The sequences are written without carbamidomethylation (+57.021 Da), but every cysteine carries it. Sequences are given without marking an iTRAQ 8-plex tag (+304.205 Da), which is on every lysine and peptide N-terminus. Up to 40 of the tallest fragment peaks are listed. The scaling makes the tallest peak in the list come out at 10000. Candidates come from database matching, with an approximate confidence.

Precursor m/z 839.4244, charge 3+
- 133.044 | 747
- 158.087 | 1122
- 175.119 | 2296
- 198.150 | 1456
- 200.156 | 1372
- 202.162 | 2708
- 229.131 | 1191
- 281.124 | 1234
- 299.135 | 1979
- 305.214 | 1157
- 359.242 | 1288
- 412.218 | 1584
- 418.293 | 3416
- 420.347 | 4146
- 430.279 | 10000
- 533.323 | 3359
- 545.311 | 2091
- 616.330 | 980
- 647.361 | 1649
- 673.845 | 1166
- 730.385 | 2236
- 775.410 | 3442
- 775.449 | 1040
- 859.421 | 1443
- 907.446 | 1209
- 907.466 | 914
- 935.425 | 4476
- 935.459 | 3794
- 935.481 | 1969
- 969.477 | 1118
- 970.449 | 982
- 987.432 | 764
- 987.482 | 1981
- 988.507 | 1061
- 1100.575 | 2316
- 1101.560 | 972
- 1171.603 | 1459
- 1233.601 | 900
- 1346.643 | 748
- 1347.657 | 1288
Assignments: 175.119 y1 +R, 359.242 y3 +LA, 430.279 y4 +A, 418.293 b1 +I, 533.323 b2 +D, 647.361 b3 +N, 935.459 b5 +QC, 1233.601 b8 +PSN, 1346.643 b9 +L, 229.131 y2-NH3, 969.477 y9-NH3, 907.466 a5, 281.124 PSN-H2O internal, 299.135 PSN internal, 412.218 PSNL internal, 133.044 imm(C(cam)), 305.214 tag ion
Putative peptide: IDNQCPSNLAIQENANALAR
How sure: 0.90
Alternative assignments: none close
Calculated monoisotopic mass: 2515.2756 Da; Cleavages seen: 9 of 19; From protein: Fructose-bisphosphate aldolase (ALDOB, A0ABI7WN22); Species: Felis catus; Precursor neutral mass: 2515.251 Da; Order taken from the database: Q4-C5, P6-N8, A10-N16, L18-A19

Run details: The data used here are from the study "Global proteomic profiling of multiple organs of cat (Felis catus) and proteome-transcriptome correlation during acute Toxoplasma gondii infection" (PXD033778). Derived from Felis catus. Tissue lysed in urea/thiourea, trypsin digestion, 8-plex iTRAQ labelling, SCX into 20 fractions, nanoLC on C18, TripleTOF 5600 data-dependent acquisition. Conditions of this sample: time: 7 days post-infection. The peptides come from proteins digested with trypsin. These spectra were measured on TripleTOF 5600.